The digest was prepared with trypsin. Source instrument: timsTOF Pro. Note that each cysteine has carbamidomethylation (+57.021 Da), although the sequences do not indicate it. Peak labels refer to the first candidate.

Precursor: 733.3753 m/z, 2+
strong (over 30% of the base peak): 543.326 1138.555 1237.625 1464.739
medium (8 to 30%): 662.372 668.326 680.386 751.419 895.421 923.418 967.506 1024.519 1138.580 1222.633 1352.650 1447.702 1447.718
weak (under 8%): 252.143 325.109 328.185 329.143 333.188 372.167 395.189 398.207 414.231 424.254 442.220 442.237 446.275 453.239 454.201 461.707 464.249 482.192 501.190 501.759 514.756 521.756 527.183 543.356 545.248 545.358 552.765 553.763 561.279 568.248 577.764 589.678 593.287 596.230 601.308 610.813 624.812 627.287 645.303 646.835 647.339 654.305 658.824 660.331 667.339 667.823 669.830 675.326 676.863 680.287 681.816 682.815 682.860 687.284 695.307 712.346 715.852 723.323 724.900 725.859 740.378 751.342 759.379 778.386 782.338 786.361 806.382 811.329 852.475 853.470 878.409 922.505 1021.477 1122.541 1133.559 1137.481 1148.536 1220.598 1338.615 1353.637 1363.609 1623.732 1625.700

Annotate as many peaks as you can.
y2 +WK 333.188 | y3 +L 446.275 | y4 +P 543.326 | y5 +H 680.386 | y6 +A 751.419 | y7 +T 852.475 | y8 +D 967.506 | y9 +G 1024.519 | y10 +N 1138.555 | y11 +V 1237.625 | y12 +D 1352.650 | b3 +IDV 328.185 | b4 +N 442.237 | b8 786.361 | b9 +H 923.418 | b11 +PL 1133.559 | b12(2+) +W 660.331 | y10-NH3(2+) 561.279 | y11-NH3 1220.598 | y11-NH3(2+) 610.813 | y12-H2O(2+) 667.823 | y12-NH3(2+) 668.326 | a4 414.231 | a9 895.421 | internal DVN 329.143

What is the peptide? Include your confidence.
IDVNGDTAHPLWK
Assignment confidence: 99%
Competing matches: none found

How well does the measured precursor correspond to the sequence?
The calculated value is m/z 733.3753, and the resulting error is -0.1 ppm.

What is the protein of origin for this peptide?
Glutathione peroxidase (gpx4a, A0A8D0CNF0, Sander lucioperca), residues 122 to 134.

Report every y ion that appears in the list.
y2, y3, y4, y5, y6, y7, y8, y9, y10, y11 and y12.